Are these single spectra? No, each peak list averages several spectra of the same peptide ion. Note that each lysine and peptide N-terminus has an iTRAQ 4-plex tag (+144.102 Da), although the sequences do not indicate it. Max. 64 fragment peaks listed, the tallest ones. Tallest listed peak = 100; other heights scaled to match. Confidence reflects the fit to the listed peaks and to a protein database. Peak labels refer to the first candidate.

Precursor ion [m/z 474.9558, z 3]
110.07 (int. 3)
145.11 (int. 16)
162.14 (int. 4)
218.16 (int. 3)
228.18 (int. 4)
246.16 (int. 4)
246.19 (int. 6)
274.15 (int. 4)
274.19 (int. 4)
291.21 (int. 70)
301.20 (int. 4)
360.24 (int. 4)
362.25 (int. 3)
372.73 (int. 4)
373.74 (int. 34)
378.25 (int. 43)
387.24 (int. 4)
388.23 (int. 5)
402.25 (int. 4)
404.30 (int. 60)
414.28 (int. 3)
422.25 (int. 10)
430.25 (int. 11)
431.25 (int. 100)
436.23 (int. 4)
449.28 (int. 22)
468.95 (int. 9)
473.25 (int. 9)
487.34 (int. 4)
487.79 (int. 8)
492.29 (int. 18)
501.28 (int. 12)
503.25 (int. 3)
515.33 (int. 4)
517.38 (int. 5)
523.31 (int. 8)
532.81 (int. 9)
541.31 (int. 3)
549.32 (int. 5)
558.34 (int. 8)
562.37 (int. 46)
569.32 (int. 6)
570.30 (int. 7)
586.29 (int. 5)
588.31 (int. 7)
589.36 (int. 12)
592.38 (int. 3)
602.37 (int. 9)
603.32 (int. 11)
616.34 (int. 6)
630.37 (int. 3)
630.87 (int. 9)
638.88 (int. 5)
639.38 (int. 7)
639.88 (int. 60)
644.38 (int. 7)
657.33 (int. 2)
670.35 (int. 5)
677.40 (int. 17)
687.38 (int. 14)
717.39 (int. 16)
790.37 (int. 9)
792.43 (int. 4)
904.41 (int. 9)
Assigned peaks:
intact tag: 145.11
a1: 218.16
b1: 246.16
y1-NH3: 274.19
y1: 291.21
y2-H2O: 360.24
b4(2+): 373.74
y2: 378.25
KD internal: 388.23
b5(2+): 431.25
y3: 449.28
precursor-H2O(3+): 468.95
b6(2+): 487.79
KDD internal: 503.25
b7(2+): 523.31
y7(2+): 532.81
y4: 562.37
y8(2+): 589.36
LKDD internal: 616.34
y5: 677.40
y6: 792.43
Top hit: TLKDDLASK, probability 99%
Modified residues: only the fixed ones
Calculated monoisotopic mass: 1421.8455 Da
Stretches of unproven order: none

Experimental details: The sample material stems from Plasmodium falciparum. Fragmentation was carried out by HCD.